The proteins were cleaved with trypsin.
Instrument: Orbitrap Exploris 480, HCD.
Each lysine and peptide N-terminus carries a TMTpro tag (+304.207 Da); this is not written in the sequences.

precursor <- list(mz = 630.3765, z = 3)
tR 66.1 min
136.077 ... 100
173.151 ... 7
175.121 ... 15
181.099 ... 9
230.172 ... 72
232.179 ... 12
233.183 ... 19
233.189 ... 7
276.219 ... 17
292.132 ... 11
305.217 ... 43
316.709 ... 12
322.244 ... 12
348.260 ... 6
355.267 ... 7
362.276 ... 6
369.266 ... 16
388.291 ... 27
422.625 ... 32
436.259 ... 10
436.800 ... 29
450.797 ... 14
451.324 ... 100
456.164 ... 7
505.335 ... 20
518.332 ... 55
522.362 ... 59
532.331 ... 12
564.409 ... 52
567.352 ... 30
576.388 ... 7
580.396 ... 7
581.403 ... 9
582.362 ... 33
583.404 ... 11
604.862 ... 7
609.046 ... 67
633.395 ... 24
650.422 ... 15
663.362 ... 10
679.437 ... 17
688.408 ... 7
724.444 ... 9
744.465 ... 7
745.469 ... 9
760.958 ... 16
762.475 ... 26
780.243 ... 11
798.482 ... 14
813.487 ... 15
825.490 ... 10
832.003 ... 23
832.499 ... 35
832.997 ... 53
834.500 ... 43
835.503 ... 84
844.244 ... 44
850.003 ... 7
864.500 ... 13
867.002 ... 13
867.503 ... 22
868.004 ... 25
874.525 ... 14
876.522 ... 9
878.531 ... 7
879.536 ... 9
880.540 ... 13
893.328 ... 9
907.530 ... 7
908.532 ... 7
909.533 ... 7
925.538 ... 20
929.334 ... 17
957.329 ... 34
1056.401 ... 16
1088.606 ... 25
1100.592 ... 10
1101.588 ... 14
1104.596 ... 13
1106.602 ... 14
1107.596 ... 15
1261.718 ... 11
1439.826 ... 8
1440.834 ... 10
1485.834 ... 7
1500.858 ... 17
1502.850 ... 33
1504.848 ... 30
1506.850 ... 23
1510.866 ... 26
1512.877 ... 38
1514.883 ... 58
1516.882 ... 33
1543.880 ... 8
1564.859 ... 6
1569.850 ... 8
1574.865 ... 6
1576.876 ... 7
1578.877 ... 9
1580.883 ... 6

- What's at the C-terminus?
  Lysine, i.e. K.

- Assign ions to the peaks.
  y1 451.324, y2 564.409, y3 679.437, b1^2 369.266, b2^2 450.797, b3^2 532.331, b5^2 663.362, y4-CH4SO 762.475, y5-CH4SO 925.538, y6-CH4SO 1088.606, b5-CH4SO 1261.718, precursor-CH4SO^3 609.046, Imm-Y 136.077, cleaved tag 305.217

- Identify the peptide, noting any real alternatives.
  KYYM[Oxidation]DLK, 99%